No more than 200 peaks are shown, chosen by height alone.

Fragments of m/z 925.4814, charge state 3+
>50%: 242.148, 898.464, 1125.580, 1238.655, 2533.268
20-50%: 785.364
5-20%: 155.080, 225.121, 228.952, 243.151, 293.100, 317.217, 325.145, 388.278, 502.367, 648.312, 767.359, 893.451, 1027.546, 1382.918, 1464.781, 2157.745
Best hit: LQADDFLQDYTLLINILHSEDLGK
Est. probability: 0.90
Modified residues: none
Calculated mass: 2773.4174 Da
Precursor mass error: +1.8 ppm
Share of listed intensity explained: 76%
Bonds covered: 7 of 23
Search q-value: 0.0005
Taxon: Homo sapiens
Peak assignments: y22 2533.268, y11 1238.655, b2 242.148, y8 898.464, y10 1125.580, y7 785.364, y3 317.217, y6 648.312, y7-H2O 767.359, b2-NH3 225.121, b2+i 243.151

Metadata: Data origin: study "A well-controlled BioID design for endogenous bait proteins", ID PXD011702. organism=Homo sapiens. Sample details: strain: HCT116; material: cells; treatment: doxorubicin and biotin; dose: doxorubicin 1 µM; biotin 50 µM; time: 24 h; medium: McCoy's 5A with dialyzed FBS; extract: streptavidin enrichment of biotinylated proteins. For digestion, trypsin was used. Instrument: Q Exactive. These are deconvoluted peaks, so an ion of higher charge, the precursor included, can appear at its 1+ m/z.